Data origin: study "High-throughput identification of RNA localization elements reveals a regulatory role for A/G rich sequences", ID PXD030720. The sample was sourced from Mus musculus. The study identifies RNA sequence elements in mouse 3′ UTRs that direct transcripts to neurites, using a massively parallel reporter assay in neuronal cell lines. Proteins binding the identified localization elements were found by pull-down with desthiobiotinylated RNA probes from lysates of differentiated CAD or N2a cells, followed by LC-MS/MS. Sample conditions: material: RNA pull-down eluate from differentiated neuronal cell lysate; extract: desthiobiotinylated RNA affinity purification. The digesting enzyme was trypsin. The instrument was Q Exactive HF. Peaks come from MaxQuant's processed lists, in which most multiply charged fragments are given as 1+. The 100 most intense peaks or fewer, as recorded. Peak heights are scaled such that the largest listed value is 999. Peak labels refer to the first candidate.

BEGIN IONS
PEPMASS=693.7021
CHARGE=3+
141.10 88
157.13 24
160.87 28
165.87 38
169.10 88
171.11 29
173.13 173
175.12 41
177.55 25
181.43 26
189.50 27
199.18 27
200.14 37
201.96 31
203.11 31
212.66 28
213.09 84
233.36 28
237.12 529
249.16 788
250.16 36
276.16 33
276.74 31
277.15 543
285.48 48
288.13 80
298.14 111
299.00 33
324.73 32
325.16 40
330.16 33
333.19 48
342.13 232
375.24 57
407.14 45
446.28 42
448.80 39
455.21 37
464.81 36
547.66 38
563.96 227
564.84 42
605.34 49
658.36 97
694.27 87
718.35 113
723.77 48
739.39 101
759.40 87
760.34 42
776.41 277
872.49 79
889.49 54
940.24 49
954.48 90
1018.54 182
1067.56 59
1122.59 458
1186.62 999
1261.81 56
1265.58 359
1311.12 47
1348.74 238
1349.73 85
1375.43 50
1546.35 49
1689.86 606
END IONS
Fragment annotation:
- 718.35: y6
- 954.48: y8
- 1067.56: y9
- 1348.74: y12
- 739.39: y13++
- 1689.86: y15
- 563.96: y15+++
- 277.15: b2
- 200.14: y2-H2O
- 249.16: a2
- 298.14: internal EPA
- 342.13: internal PDE
- 455.21: internal LPDE
- 250.16: a2 isotope
Peptide: YILPDEPAIIVHPNW[+31.9898]AAK, 0.30
Neutral mass: 2078.084 Da